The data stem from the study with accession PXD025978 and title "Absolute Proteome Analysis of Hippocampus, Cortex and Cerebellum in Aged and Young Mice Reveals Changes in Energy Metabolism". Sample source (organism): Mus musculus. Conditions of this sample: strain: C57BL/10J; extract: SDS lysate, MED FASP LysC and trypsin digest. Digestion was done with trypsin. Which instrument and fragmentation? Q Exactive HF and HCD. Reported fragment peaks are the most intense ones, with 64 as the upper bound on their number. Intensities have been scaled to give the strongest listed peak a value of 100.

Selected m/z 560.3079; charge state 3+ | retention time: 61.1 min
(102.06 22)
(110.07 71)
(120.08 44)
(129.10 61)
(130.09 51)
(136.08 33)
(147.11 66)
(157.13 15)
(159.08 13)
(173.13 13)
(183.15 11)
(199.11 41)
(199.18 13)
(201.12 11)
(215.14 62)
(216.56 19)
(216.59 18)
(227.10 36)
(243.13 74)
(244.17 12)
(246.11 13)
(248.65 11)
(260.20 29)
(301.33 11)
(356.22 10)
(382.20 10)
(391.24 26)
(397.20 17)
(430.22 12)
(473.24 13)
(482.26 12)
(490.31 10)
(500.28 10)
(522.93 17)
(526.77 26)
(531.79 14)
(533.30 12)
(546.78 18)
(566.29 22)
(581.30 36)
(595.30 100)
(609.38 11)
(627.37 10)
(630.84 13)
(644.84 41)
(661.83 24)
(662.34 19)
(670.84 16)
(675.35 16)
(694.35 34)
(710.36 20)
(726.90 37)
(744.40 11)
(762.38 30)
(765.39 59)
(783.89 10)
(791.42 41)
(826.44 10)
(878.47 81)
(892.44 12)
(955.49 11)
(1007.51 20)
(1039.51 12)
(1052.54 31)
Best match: PEIRLPSGSDHVMLK
ID confidence: fairly high, 90%
Other possibilities: none found
Calculated monoisotopic mass: 1677.8872 Da
Precursor error: +8.7 ppm
Explained intensity: 43%
Backbone bonds with an ion: 8 of 14
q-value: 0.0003
Source protein: Neural cell adhesion molecule 1 (Ncam1, P13595)
Species: Mus musculus
What each peak is:
102.06 E immonium
110.07 H immonium
129.10 y1-H2O
130.09 y1-NH3
147.11 y1
199.11 a2
227.10 b2
248.65 b4++
260.20 y2
391.24 y3
526.77 b10++
595.30 b11++
627.37 y5
644.84 b12++
710.36 b13++
726.90 y13++
791.42 y14++
1052.54 b10